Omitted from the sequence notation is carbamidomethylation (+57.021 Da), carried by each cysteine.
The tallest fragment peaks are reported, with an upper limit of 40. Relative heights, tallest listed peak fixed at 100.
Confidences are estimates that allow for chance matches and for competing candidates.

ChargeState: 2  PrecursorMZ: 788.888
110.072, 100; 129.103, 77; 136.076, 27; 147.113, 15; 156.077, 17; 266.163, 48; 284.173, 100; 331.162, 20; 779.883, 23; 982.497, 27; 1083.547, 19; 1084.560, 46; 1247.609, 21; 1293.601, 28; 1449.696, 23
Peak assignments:
110.072,imm. H
129.103,y1-H2O
136.076,imm. Y
147.113,y1
266.163,y2-H2O
284.173,y2
331.162,b3
779.883,precursor-H2O^2
982.497,y8
1083.547,y9
1293.601,b11
Likeliest peptide: KSDYTSFSTYIHK, 90%
Modified residues: none | Intensity explained: 82% | Backbone bonds with an ion: 5 of 12 | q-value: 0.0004 | Source protein: Histone H2B.v3 (H2Bv3, Q54LP8) | Observed mass: 1575.761 Da

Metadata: Sample from Dictyostelium discoideum. Protein digestion was performed with trypsin. Fragmentation: HCD; instrument: Q Exactive.